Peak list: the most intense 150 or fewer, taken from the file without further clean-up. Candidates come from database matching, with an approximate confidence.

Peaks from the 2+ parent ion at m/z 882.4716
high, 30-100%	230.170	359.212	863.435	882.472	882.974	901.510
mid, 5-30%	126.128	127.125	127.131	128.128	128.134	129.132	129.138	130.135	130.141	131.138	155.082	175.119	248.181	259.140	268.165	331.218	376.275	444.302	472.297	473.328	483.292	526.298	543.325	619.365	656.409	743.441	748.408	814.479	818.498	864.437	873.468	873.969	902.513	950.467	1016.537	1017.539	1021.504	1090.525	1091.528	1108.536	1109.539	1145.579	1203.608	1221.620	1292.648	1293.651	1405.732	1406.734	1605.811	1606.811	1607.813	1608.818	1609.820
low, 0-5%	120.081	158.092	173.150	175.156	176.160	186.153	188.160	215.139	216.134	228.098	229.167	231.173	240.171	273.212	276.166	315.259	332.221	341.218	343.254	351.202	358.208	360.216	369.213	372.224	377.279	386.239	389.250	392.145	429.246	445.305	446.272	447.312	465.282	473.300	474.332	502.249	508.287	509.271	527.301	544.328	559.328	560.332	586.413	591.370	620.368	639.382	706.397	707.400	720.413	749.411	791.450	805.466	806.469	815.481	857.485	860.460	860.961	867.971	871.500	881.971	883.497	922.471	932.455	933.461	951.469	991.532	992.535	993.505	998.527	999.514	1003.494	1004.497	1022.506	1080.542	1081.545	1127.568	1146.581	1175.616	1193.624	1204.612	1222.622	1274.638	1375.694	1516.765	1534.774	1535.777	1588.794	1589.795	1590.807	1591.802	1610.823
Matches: {"(tmt)-EIFEDSASLPGLTR": "99%"}
Modified residues: a TMT 6/10/11-plex tag on the N-terminus | Molecular formula: C75[13C]4H127N18[15N]O26 | Theoretical neutral mass: 1762.9304 Da | Precursor mass error: -1.0 ppm | Bonds covered: 13 of 13 | Species: Drosophila melanogaster | Precursor neutral mass: 1762.929 Da | Order not shown by the fragments: none
Fragment matches: [(120.081, "immonium F"), (126.128, "tag reporter"), (127.125, "tag reporter"), (127.131, "tag reporter"), (128.128, "tag reporter"), (128.134, "tag reporter"), (129.132, "tag reporter"), (129.138, "tag reporter"), (130.135, "tag reporter"), (130.141, "tag reporter"), (131.138, "tag reporter"), (155.082, "int PG"), (158.092, "y1-NH3"), (175.119, "y1"), (215.139, "int LT"), (230.170, "intact tag"), (231.173, "intact tag 13C"), (259.140, "y2-NH3"), (268.165, "int LPG"), (276.166, "y2"), (331.218, "a1"), (332.221, "a1 13C"), (359.212, "b1"), (360.216, "b1 13C"), (369.213, "int ASLP"), (372.224, "y7^2"), (389.250, "y3"), (392.145, "int FED"), (429.246, "y4-NH3"), (444.302, "a2"), (445.305, "a2 13C"), (446.272, "y4"), (472.297, "b2"), (473.300, "b2 13C"), (526.298, "y5-NH3"), (527.301, "y5-NH3 13C"), (543.325, "y5"), (544.328, "y5 13C"), (591.370, "a3"), (619.365, "b3"), (620.368, "b3 13C"), (639.382, "y6-NH3"), (656.409, "y6"), (720.413, "a4"), (743.441, "y7"), (748.408, "b4"), (749.411, "b4 13C"), (814.479, "y8"), (815.481, "y8 13C"), (863.435, "b5"), (864.437, "b5 13C"), (873.468, "prec-H2O^2"), (873.969, "prec-H2O^2 13C"), (882.472, "prec^2"), (882.974, "prec^2 13C"), (901.510, "y9"), (902.513, "y9 13C"), (922.471, "a6"), (932.455, "b6-H2O"), (933.461, "b6-H2O 13C"), (950.467, "b6"), (951.469, "b6 13C"), (993.505, "a7"), (998.527, "y10-H2O"), (999.514, "y10-NH3"), (1003.494, "b7-H2O"), (1004.497, "b7-H2O 13C"), (1016.537, "y10"), (1017.539, "y10 13C"), (1021.504, "b7"), (1022.506, "b7 13C"), (1080.542, "a8"), (1081.545, "a8 13C"), (1090.525, "b8-H2O"), (1091.528, "b8-H2O 13C"), (1108.536, "b8"), (1109.539, "b8 13C"), (1127.568, "y11-H2O"), (1145.579, "y11"), (1146.581, "y11 13C"), (1193.624, "a9"), (1203.608, "b9-H2O"), (1204.612, "b9-H2O 13C"), (1221.620, "b9"), (1222.622, "b9 13C"), (1274.638, "y12-H2O"), (1292.648, "y12"), (1293.651, "y12 13C"), (1375.694, "b11"), (1405.732, "y13"), (1406.734, "y13 13C")]

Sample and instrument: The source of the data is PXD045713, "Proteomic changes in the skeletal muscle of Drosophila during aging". The material is from Drosophila melanogaster. Recorded for this sample: run type: fraction series; strain: w1118; material: thorax (skeletal muscle), male; mixed conditions: age 1 week and 8 weeks; fraction: 13. The digestion used trypsin. Spectra were recorded on Orbitrap Fusion using HCD fragmentation.